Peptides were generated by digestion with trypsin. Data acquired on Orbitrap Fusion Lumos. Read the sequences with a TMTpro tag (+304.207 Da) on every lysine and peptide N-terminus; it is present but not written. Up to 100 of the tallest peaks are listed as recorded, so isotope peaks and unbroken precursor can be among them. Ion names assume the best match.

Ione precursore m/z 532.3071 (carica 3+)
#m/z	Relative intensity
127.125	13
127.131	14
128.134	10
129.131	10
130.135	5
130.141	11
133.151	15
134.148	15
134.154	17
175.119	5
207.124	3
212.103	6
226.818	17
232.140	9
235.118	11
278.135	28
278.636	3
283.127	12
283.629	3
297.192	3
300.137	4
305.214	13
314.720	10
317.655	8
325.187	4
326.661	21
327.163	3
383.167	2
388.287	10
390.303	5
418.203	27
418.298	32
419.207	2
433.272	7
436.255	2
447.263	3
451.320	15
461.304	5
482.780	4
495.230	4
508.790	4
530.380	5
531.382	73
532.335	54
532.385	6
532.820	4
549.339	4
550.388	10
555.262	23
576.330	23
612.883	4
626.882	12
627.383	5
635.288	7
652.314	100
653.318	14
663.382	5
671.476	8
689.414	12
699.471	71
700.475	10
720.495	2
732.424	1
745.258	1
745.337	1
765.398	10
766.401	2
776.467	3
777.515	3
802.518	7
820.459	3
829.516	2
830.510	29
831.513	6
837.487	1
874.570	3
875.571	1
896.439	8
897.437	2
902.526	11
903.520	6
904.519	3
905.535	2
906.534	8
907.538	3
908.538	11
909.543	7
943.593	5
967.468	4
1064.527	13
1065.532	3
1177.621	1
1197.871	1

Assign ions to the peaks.
175.12 (y1 +R), 232.14 (y2 +G), 418.20 (y4 +GE), 555.26 (y5 +H), 278.14 (y5++), 652.31 (y6 +P), 326.66 (y6++), 765.40 (y7 +L), 896.44 (y8 +M), 967.47 (y9 +A), 1064.53 (y10 +P), 1177.62 (y11 +L), 418.30 (b1 +L), 699.47 (b4 +LPA), 830.51 (b5 +M), 943.59 (b6 +L), 635.29 (y6-NH3), 317.66 (y6-H2O++), 390.30 (a1), 671.48 (a4), 802.52 (a5), 207.12 (int. PH-CO), 235.12 (int. PH), 300.14 (int. PAM), 305.21 (whole tag), 127.13 (reporter ion), 127.13 (reporter ion), 128.13 (reporter ion), 129.13 (reporter ion), 130.14 (reporter ion), 130.14 (reporter ion), 133.15 (reporter ion), 134.15 (reporter ion), 134.15 (reporter ion), 278.64 (y5++ iso1), 327.16 (y6++ iso1), 419.21 (y4 iso1), 653.32 (y6 iso1), 700.48 (b4 iso1), 766.40 (y7 iso1), 831.51 (b5 iso1), 897.44 (y8 iso1), 1065.53 (y10 iso1)

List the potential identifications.
LLPAMLPHGEGR (99%)
Looks chimeric with: GVDIMKPGGLVK (4+), giving 451.32 (y1), 461.30 (b2), 550.39 (y2), 576.33 (b3), 689.41 (b4), 720.50 (y4), 777.52 (y5), 820.46 (b5), 874.57 (y6)